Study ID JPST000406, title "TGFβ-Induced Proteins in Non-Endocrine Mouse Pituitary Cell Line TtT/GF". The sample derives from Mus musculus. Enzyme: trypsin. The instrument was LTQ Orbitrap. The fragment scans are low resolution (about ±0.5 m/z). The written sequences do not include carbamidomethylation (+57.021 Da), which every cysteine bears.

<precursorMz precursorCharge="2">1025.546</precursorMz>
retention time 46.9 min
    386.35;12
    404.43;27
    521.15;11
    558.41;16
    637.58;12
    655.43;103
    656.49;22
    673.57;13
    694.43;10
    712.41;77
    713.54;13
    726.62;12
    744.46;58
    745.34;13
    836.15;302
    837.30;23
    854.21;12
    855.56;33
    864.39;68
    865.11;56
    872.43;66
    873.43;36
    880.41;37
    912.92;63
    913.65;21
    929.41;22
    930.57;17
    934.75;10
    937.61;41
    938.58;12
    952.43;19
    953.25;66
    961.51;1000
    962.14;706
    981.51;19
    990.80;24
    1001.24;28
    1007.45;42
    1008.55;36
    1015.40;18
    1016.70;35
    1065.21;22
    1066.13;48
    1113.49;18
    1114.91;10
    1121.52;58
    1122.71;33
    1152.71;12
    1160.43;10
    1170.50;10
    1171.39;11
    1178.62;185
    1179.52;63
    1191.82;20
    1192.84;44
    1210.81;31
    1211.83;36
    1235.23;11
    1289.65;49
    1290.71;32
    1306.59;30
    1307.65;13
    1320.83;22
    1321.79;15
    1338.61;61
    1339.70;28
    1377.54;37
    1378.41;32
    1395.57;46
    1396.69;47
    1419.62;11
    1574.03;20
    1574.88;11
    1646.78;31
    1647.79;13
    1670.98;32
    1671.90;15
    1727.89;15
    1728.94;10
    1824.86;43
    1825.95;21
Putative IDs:
- AGPPGPPGLQGPSGPAGPPGPPGK[Label:13C(6)]	99%
Formula: C86[13C]6H142N26O27
Calculated mass: 2049.0739 Da
Intensity explained: 66%
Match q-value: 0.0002
Protein match: EMILIN-1 (Emilin1, Q99K41)
Protein positions: 820-843
Order not fixed by the main ion series: A1-G2, P6-L9, P12-S13, P15-A16, P18-G20, P21-K24
What each peak is: y22++ 961.51, y19++ 836.15, y14+ 1178.62, y7+ 655.43, y8+ 712.41, y20++ 864.39, b10+ 872.43, y21++ 912.92, y14+ 13C 1179.52, b16+ 1338.61, y13+ 1121.52, b9+ 744.46, y15-NH3+ 1289.65, b17+ 13C 1396.69, b17+ 1395.57, y21+ 1824.86, y12-NH3+ 1007.45, y11+ 937.61, y10+ 880.41, b17-H2O+ 1377.54, b10+ 13C 873.43, precursor-H2O++ 1016.70, y13+ 13C 1122.71, y19+ 1670.98, b17-H2O+ 13C 1378.41, y15-NH3+ 13C 1290.71, b20+ 1646.78, y15+ 1306.59, b16+ 13C 1339.70, y4+ 404.43, b11+ 929.41, y7+ 13C 656.49, b16-H2O+ 1320.83, y21+ 13C 1825.95, y19+ 13C 1671.90, b16-H2O+ 13C 1321.79, y15+ 13C 1307.65, y8+ 13C 713.54, b20+ 13C 1647.79, b9+ 13C 745.34, y11+ 13C 938.58